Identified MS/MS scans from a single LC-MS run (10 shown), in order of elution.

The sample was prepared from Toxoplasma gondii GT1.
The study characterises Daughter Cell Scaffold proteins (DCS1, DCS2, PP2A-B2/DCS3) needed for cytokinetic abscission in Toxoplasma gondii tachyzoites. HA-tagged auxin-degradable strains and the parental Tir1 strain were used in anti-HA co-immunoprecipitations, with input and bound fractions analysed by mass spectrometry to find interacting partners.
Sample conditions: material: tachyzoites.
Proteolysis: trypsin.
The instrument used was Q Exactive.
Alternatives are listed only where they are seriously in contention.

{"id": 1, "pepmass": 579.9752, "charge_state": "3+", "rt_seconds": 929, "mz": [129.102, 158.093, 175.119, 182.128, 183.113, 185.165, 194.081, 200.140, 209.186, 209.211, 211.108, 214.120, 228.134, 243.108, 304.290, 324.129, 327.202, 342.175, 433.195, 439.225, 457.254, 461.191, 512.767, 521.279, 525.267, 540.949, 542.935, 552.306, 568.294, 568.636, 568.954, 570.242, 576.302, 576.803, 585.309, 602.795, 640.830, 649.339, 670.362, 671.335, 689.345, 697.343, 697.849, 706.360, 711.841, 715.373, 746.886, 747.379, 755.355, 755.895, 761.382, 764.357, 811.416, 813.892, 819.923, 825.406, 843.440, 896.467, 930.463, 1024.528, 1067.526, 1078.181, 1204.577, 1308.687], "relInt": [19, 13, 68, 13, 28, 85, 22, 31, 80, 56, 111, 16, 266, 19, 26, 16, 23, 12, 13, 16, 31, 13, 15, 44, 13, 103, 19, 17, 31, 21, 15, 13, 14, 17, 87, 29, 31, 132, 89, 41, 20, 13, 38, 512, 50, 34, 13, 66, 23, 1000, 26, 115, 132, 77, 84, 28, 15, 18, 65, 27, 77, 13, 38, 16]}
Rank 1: VQVNQQQSRPNANVR (99%)
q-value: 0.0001
Species: Toxoplasma gondii
Observed mass: 1736.904 Da
Fragment annotation: 158.093 -> y1-NH3, 175.119 -> y1, 200.140 -> a2, 211.108 -> b2-NH3, 214.120 -> int(VN), 228.134 -> b2, 243.108 -> int(NQ), 327.202 -> b3, 342.175 -> int(QVN), 457.254 -> y8 2+, 512.767 -> y9-NH3 2+, 521.279 -> y9 2+, 576.302 -> y10-H2O 2+, 576.803 -> y10-H2O 2+ isotope, 585.309 -> y10 2+, 640.830 -> y11-NH3 2+, 649.339 -> y11 2+, 670.362 -> y6, 697.849 -> y12-NH3 2+, 706.360 -> y12 2+, 746.886 -> y13-H2O 2+, 747.379 -> y13-NH3 2+, 755.895 -> y13 2+, 811.416 -> y14-NH3 2+, 819.923 -> y14 2+, 896.467 -> y8-NH3, 1024.528 -> y9-NH3
Probable co-eluting peptide: IVGEHHHSQYIYTR (3+, m/z 580.63): 715.373 -> y5, 843.440 -> y6, 930.463 -> y7, 1067.526 -> y8, 1204.577 -> y9

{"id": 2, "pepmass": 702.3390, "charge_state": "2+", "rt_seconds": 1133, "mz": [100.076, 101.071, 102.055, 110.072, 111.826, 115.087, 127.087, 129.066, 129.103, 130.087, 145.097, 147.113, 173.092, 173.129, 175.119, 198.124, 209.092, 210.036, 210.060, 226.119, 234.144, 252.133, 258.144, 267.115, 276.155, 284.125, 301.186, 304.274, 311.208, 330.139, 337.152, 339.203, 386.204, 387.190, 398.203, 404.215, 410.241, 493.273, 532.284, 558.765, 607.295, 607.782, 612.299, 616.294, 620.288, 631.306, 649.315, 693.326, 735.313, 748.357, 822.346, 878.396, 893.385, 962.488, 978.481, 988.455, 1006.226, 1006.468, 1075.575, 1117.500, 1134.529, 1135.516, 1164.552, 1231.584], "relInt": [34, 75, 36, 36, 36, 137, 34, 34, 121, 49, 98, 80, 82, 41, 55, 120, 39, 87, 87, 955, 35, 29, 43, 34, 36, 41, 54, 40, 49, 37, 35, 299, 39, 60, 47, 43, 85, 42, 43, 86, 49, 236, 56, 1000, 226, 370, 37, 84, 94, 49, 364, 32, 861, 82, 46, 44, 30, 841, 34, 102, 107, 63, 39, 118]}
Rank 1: ATPQIASDSEQEK (99%)
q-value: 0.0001
Species: Toxoplasma gondii
Observed mass: 1402.663 Da
Fragment annotation: 101.071 -> imm Q, 102.055 -> imm E, 129.103 -> y1-H2O, 130.087 -> y1-NH3, 145.097 -> a2, 147.113 -> y1, 173.092 -> b2, 198.124 -> int(PQ-CO), 226.119 -> int(PQ), 252.133 -> b3-H2O, 258.144 -> y2-H2O, 276.155 -> y2, 339.203 -> int(PQI), 386.204 -> y3-H2O, 387.190 -> y3-NH3, 398.203 -> b4, 404.215 -> y3, 410.241 -> int(PQIA), 493.273 -> b5-H2O, 558.765 -> y10-H2O 2+, 607.782 -> y11-NH3 2+, 612.299 -> int(PQIASD), 616.294 -> y11 2+, 620.288 -> y5, 693.326 -> precursor-H2O 2+, 735.313 -> y6, 822.346 -> y7, 893.385 -> y8, 988.455 -> y9-H2O, 1006.468 -> y9, 1117.500 -> y10-NH3, 1134.529 -> y10, 1231.584 -> y11

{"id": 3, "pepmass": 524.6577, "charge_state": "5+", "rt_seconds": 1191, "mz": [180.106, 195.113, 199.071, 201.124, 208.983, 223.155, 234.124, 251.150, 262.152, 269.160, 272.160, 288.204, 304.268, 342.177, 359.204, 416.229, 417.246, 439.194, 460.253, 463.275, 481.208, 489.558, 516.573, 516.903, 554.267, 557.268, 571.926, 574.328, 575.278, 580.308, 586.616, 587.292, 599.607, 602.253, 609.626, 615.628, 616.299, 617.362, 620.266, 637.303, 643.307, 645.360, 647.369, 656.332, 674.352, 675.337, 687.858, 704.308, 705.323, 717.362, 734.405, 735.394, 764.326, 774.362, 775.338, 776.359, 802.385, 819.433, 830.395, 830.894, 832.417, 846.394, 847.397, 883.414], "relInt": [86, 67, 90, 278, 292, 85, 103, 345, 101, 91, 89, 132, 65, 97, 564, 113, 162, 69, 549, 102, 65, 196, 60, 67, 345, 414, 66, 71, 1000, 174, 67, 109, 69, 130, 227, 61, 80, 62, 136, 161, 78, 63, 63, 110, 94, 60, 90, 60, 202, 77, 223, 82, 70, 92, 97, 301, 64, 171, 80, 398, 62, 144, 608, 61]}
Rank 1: LHDDKSTFTGVHAHGGPSTVDTPSR (90%)
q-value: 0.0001
Species: Toxoplasma gondii
Observed mass: 2618.252 Da
Fragment annotation: 180.106 -> y3 2+, 201.124 -> int(TV), 223.155 -> a2, 251.150 -> b2, 262.152 -> y2, 342.177 -> y3-NH3, 359.204 -> y3, 460.253 -> y4, 481.208 -> b4, 554.267 -> b16 3+, 557.268 -> y5-H2O, 575.278 -> y5, 586.616 -> b17 3+, 615.628 -> b18 3+, 656.332 -> y6-H2O, 674.352 -> y6, 802.385 -> b15 2+, 830.894 -> b16 2+

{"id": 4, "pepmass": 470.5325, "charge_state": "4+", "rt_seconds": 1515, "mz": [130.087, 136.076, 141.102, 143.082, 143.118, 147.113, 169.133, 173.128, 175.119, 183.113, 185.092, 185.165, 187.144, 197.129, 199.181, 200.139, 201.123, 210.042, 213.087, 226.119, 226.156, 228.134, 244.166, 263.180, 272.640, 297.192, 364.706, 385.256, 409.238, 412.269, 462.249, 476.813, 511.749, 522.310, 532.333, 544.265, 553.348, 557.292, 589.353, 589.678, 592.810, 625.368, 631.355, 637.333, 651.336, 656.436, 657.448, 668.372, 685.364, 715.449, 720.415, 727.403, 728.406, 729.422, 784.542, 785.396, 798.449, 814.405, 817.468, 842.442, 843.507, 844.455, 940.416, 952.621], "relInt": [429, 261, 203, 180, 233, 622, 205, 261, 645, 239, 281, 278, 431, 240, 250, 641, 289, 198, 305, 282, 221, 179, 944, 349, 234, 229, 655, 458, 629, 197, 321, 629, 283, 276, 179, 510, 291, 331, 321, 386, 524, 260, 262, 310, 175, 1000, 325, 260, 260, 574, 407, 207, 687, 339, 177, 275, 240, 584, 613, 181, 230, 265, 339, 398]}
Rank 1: LSRPVSSAEPAKPVLSIK (99%)
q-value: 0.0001
Species: Toxoplasma gondii
Observed mass: 1878.101 Da
Fragment annotation: 130.087 -> y1-NH3, 147.113 -> y1, 173.128 -> a2, 183.113 -> b2-H2O, 201.123 -> b2, 297.192 -> int(PAK), 476.813 -> y9 2+, 532.333 -> y10-H2O 2+, 553.348 -> b5, 589.353 -> y17 3+, 656.436 -> y6, 727.403 -> b7, 798.449 -> b8, 952.621 -> y9

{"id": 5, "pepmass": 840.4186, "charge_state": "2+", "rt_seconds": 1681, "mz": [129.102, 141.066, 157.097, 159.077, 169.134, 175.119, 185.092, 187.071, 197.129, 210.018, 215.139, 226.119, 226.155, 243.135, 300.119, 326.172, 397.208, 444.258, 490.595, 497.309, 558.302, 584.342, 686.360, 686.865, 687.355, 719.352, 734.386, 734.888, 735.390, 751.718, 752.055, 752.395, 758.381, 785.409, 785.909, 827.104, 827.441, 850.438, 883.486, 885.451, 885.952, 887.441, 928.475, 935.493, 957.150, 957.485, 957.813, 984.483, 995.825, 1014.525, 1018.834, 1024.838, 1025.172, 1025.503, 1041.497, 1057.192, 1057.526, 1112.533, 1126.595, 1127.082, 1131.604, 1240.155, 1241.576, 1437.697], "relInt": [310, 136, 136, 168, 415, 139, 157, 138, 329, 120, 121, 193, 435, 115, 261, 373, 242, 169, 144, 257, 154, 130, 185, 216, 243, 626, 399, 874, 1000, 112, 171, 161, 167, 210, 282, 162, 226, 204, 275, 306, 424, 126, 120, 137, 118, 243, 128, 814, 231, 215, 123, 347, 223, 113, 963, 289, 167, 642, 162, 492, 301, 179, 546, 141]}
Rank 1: LEPVEAGPEAENPATR (99%)
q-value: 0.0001
Species: Toxoplasma gondii
Observed mass: 1678.823 Da
Fragment annotation: 175.119 -> y1, 215.139 -> a2, 226.119 -> int(AGP), 243.135 -> b2, 326.172 -> int(EPV), 397.208 -> int(PVEA), 444.258 -> y4, 558.302 -> y5, 719.352 -> y14 2+, 758.381 -> y7, 984.483 -> y9, 1041.497 -> y10, 1112.533 -> y11, 1241.576 -> y12, 1437.697 -> y14

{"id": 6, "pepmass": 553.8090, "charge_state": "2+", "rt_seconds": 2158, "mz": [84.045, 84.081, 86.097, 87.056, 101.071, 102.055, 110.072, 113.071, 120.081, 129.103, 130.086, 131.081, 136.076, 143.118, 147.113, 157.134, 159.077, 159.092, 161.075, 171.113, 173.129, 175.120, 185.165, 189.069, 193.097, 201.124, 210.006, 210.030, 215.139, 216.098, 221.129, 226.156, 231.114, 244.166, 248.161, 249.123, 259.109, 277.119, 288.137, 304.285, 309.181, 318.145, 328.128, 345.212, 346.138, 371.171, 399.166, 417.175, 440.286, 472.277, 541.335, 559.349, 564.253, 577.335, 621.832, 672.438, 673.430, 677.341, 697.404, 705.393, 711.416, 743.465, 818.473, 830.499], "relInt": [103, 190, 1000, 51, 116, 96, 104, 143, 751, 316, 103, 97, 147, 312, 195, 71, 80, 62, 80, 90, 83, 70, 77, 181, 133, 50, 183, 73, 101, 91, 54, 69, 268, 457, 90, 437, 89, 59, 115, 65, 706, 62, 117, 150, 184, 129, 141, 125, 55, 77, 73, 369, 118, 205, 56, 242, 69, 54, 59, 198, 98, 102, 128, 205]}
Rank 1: EFSAITLTPK (99%)
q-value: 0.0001
Species: Toxoplasma gondii
Observed mass: 1105.603 Da
Fragment annotation: 84.045 -> imm E-H2O, 84.081 -> imm K-NH3, 86.097 -> imm L/I, 102.055 -> a1, 120.081 -> imm F, 129.103 -> y1-H2O, 130.086 -> y1-NH3, 131.081 -> int(SA-CO), 147.113 -> y1, 159.077 -> int(SA), 215.139 -> int(IT), 226.156 -> y2-H2O, 244.166 -> y2, 249.123 -> a2, 259.109 -> b2-H2O, 277.119 -> b2, 345.212 -> y3, 346.138 -> b3-H2O, 417.175 -> b4-H2O, 440.286 -> y4-H2O, 541.335 -> y5-H2O, 559.349 -> y5, 672.438 -> y6, 743.465 -> y7, 830.499 -> y8

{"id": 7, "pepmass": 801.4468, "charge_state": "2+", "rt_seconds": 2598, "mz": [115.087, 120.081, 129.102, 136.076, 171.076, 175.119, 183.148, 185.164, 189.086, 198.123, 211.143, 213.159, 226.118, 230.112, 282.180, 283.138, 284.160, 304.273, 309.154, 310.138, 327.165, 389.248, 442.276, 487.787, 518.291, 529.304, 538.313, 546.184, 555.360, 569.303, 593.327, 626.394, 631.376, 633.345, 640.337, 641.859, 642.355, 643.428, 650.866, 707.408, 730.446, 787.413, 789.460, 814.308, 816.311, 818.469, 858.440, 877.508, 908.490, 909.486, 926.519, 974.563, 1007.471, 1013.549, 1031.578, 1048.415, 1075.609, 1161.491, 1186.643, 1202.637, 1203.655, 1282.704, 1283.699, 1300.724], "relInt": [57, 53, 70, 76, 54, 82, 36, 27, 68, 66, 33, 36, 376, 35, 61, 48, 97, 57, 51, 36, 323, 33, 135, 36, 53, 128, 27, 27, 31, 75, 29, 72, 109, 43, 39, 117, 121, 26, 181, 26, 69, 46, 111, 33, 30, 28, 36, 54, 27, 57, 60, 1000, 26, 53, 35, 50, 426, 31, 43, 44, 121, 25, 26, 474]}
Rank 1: STLPQTPFVIETLR (99%)
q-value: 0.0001
Species: Toxoplasma gondii
Observed mass: 1600.879 Da
Fragment annotation: 120.081 -> imm F, 171.076 -> b2-H2O, 175.119 -> y1, 183.148 -> int(LP-CO), 185.164 -> int(VI-CO), 189.086 -> b2, 198.123 -> int(PQ-CO), 211.143 -> int(LP), 213.159 -> int(VI), 226.118 -> int(PQ), 230.112 -> int(QT), 284.160 -> b3-H2O, 309.154 -> int(PQT-H2O), 327.165 -> int(PQT), 389.248 -> y3, 487.787 -> y8 2+, 518.291 -> y4, 529.304 -> y9-H2O 2+, 538.313 -> y9 2+, 593.327 -> y10-H2O 2+, 631.376 -> y5, 641.859 -> y11-H2O 2+, 642.355 -> y11-NH3 2+, 650.866 -> y11 2+, 707.408 -> y12 2+, 730.446 -> y6, 877.508 -> y7, 974.563 -> y8, 1075.609 -> y9, 1186.643 -> y10-NH3, 1203.655 -> y10, 1282.704 -> y11-H2O, 1283.699 -> y11-NH3, 1300.724 -> y11

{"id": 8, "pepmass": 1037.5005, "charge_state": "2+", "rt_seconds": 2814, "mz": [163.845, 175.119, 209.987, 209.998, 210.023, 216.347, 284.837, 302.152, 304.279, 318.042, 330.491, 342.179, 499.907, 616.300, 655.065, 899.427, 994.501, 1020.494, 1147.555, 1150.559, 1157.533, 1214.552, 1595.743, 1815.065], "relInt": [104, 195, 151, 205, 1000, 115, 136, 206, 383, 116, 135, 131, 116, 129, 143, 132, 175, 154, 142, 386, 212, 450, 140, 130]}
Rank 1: VAMIGSGMIGGTM(ox)GYLC(cam)ALR (90%)
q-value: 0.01
Species: Toxoplasma gondii
Observed mass: 2072.986 Da
Fragment annotation: 175.119 -> y1, 302.152 -> b3, 616.300 -> b7, 899.427 -> b10-H2O, 1150.559 -> y11-CH4SO, 1157.533 -> y10, 1214.552 -> y11, 1595.743 -> y16-CH4SO

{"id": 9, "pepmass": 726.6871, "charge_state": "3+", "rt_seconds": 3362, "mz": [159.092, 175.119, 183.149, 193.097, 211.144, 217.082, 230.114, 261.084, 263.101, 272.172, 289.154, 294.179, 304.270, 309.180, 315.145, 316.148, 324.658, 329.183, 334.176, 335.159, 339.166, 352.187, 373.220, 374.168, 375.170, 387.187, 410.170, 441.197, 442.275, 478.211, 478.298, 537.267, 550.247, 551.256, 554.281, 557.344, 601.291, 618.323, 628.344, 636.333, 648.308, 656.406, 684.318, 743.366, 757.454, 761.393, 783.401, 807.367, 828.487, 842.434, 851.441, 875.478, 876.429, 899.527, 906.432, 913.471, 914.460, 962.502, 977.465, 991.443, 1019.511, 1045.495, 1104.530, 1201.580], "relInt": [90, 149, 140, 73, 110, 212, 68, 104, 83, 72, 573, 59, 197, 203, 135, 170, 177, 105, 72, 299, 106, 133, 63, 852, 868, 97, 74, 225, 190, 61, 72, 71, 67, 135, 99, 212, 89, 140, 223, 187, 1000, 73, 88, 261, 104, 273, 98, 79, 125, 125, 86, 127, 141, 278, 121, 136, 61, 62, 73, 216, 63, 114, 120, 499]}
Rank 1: SEVAYWQLPLDDLPFNDR (99%)
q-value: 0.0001
Species: Toxoplasma gondii
Observed mass: 2177.039 Da
Fragment annotation: 159.092 -> imm W, 175.119 -> y1, 217.082 -> b2, 316.148 -> b3, 324.658 -> y5 2+, 334.176 -> int(VAY), 387.187 -> b4, 441.197 -> int(PLDD), 550.247 -> b5, 551.256 -> y4, 554.281 -> int(PLDDL), 601.291 -> y10 2+, 648.308 -> y5, 761.393 -> y6, 977.465 -> b8, 991.443 -> y8, 1104.530 -> y9, 1201.580 -> y10

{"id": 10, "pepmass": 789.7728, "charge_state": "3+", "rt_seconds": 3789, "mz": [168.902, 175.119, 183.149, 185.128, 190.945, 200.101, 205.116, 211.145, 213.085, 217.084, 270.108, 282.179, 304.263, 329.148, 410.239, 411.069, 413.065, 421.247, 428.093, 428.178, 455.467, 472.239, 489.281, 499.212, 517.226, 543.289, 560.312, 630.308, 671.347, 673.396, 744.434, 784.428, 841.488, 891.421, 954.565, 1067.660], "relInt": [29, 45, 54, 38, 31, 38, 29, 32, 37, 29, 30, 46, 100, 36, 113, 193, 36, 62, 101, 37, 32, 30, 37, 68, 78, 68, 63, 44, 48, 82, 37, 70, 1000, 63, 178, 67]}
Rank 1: SASEAALGGFPLAQLLPALAQSVR (90%)
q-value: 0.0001
Species: Toxoplasma gondii
Observed mass: 2366.297 Da
Fragment annotation: 175.119 -> y1, 183.149 -> int(PL-CO), 185.128 -> int(AL), 200.101 -> int(AQ), 211.145 -> int(PL), 282.179 -> int(PLA), 410.239 -> int(PLAQ), 421.247 -> y8 2+, 428.178 -> b5-H2O, 489.281 -> y4, 499.212 -> b6-H2O, 517.226 -> b6, 543.289 -> y5-NH3, 560.312 -> y5, 630.308 -> b7, 673.396 -> y6, 744.434 -> y7, 841.488 -> y8, 891.421 -> b10, 954.565 -> y9, 1067.660 -> y10